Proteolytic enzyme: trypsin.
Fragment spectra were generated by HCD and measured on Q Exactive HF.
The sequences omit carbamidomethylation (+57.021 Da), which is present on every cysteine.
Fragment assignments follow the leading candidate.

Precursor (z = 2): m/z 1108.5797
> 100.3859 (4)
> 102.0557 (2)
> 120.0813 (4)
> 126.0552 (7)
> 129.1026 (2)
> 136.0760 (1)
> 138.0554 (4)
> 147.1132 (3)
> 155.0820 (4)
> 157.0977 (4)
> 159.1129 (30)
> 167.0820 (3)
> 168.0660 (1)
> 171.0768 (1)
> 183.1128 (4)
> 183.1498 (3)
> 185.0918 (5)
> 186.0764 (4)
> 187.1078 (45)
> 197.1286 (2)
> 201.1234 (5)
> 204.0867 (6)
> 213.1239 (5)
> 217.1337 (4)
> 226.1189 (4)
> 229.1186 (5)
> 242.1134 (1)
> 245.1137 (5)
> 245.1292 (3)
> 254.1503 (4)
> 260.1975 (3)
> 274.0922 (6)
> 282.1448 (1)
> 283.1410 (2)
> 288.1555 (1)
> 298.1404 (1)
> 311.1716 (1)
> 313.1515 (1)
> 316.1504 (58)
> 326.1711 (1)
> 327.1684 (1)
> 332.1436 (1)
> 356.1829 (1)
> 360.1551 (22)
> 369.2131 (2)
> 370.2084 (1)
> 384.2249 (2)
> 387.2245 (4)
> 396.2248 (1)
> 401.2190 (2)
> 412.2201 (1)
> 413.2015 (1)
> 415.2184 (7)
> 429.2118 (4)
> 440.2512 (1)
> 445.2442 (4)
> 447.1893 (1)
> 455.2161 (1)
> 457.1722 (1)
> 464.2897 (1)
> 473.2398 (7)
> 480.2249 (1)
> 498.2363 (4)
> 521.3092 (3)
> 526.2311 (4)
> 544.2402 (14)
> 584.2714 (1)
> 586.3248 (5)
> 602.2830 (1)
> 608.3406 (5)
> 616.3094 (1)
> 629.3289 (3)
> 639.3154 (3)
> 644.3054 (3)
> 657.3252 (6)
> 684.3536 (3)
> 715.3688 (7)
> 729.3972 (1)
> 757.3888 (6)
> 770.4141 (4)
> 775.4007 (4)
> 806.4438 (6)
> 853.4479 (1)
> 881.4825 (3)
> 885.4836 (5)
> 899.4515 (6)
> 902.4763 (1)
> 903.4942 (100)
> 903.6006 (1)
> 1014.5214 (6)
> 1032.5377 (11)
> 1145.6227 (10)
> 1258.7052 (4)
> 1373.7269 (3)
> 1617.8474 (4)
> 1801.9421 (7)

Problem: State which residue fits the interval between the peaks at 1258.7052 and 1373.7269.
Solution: The gap comes to 115.0217. The residue that fits is aspartate (D), residue mass 115.0269.

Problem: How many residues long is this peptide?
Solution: 21 residues long.

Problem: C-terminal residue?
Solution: Lysine [K].

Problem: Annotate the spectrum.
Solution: 147.1132 y_1, 260.1975 y_2, 464.2897 y_4, 521.3092 y_5, 608.3406 y_6, 806.4438 y_8, 903.4942 y_9, 1032.5377 y_10, 1145.6227 y_11, 1258.7052 y_12, 1373.7269 y_13, 1617.8474 y_15, 1801.9421 y_17, 201.1234 b_2, 316.1504 b_3, 415.2184 b_4, 129.1026 y_1-H2O, 885.4836 y_9-H2O, 1014.5214 y_10-H2O, 183.1128 b_2-H2O, 298.1404 b_3-H2O, 288.1555 a_3, 387.2245 a_4, 157.0977 int. PS-CO, 167.0820 int. PS-H2O, 185.0918 int. PS, 197.1286 int. VP, 217.1337 int. PF-CO, 229.1186 int. DL, 245.1292 int. PF, 282.1448 int. PSP, 360.1551 int. PFD, 429.2118 int. PSPF, 447.1893 int. SPFD, 473.2398 int. PFDL, 544.2402 int. PSPFD, 586.3248 int. PFDLL, 657.3252 int. PSPFDL, 715.3688 int. PFDLLE, 102.0557 immonium E, 120.0813 immonium F

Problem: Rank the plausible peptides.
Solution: TVDVPSPFDLLEPPTSGGFLK
Estimated confidence: 99%
Also possible: none

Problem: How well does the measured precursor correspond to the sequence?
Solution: The m/z should be 1108.5779 in theory, so the error is +1.6 ppm.

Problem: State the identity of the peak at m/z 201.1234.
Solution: The signal at m/z 201.1234 corresponds to b_2, namely the first 2 residues (TV), charge 1+.